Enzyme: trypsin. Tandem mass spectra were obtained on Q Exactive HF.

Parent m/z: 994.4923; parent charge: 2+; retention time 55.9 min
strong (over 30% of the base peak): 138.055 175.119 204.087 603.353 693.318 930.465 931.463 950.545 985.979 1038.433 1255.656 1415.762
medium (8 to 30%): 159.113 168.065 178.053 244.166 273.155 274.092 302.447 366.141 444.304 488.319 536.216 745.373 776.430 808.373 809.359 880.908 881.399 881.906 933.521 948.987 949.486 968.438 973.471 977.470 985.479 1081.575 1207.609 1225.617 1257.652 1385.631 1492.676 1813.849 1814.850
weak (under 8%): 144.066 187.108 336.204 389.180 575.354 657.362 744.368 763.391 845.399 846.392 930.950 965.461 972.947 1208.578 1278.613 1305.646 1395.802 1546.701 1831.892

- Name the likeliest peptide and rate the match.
  KVFLDC[+57.0215]C[+57.0215]N[+0.9840]YITELRR (99%)

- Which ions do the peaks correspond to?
  985.979 precursor-NH3(2+); 1038.433 b8; 950.545 y7; 175.119 y1; 693.318 y10(2+); 603.353 b5; 444.304 y3; 1814.850 b14 isotope; 536.216 FLDC[+57.0215] internal; 985.479 precursor-H2O(2+); 1385.631 y10; 880.908 y13(2+); 1813.849 b14; 1207.609 y9-H2O; 745.373 b6-H2O; 933.521 y7-NH3; 488.319 b4; 1225.617 y9; 1208.578 y9-NH3; 763.391 b6; 657.362 y5-NH3; 575.354 a5

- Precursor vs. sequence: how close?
  Calculation gives m/z 994.4901, hence an error of +2.3 ppm.

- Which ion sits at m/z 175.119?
  You are looking at y1 at m/z 175.119, which corresponds to the last residue (R), charge 1+.

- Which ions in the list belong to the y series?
  y1, y3, y7, y9, y10 and y13.